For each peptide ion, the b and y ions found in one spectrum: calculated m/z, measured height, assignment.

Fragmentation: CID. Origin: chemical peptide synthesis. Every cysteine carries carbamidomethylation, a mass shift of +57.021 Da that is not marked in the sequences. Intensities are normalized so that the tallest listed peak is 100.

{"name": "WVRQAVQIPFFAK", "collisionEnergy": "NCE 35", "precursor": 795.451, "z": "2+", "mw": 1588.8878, "mz": [981.563, 609.340, 868.479, 1372.752, 1225.684, 722.398, 722.424, 740.420, 1443.790, 365.218, 850.482, 1148.646, 442.256, 641.352, 652.877, 613.346, 949.551, 512.287, 686.880, 1020.588, 539.811, 702.411, 1078.616, 1304.747, 570.315, 491.285, 286.155, 425.745, 475.279, 1403.816], "I": [100, 68, 19, 14, 13, 12, 12, 11, 10, 9, 5, 4, 4, 4, 4, 3, 3, 3, 2, 2, 2, 2, 2, 2, 1, 1, 1, 1, 1, 1], "assignment": ["b8", "y5", "b7", "b11", "b10", "b12^2", "y6", "b6", "b12", "y3", "y7", "y10", "b3", "b5", "y11^2", "b10^2", "y8", "y4", "b11^2", "y9", "b9^2", "y12^2", "b9", "y11", "b4", "b8^2", "b2", "y7^2", "y8^2", "y12"]}

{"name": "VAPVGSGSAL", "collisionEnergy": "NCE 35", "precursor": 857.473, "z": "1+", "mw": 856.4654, "mz": [687.367, 726.378, 491.246, 655.341, 511.287, 568.309, 434.225, 758.404, 424.255, 590.314, 367.234, 268.166, 347.193, 290.171], "I": [100, 26, 8, 7, 2, 2, 1, 1, 1, 1, 1, 1, 1, 1], "assignment": ["y8", "b9", "y6", "b8", "b6", "b7", "y5", "y9", "b5", "y7", "b4", "b3", "y4", "y3"]}

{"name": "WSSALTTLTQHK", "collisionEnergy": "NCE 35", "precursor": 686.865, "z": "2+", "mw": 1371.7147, "mz": [828.457, 941.541, 727.410, 550.309, 513.278, 593.825, 1099.611, 626.362, 545.272, 1012.579, 613.812, 1226.616, 432.188, 646.320, 274.119, 860.451, 412.230, 471.274, 1089.557, 1186.643, 506.793, 284.172, 361.151, 747.367, 961.499, 364.208], "I": [100, 69, 42, 34, 30, 29, 21, 18, 17, 16, 10, 10, 7, 7, 6, 6, 5, 5, 5, 5, 5, 4, 3, 3, 2, 1], "assignment": ["y7", "y8", "y6", "y10^2", "y4", "y11^2", "y10", "y5", "b5", "y9", "b11^2", "b11", "b4", "b6", "b2", "b8", "y3", "y8^2", "b10", "y11", "y9^2", "y2", "b3", "b7", "b9", "y6^2"]}

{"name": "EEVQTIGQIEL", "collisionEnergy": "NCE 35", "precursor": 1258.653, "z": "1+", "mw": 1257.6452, "mz": [998.515, 1127.558, 885.431, 700.351, 672.393, 773.440, 901.499, 1000.567, 757.373, 587.267, 559.309, 486.219, 358.161, 502.287, 374.229, 1129.610], "I": [100, 41, 27, 24, 13, 13, 10, 7, 5, 3, 3, 2, 1, 1, 1, 1], "assignment": ["b9", "b10", "b8", "b6", "y6", "y7", "y8", "y9", "b7", "b5", "y5", "b4", "b3", "y4", "y3", "y10"]}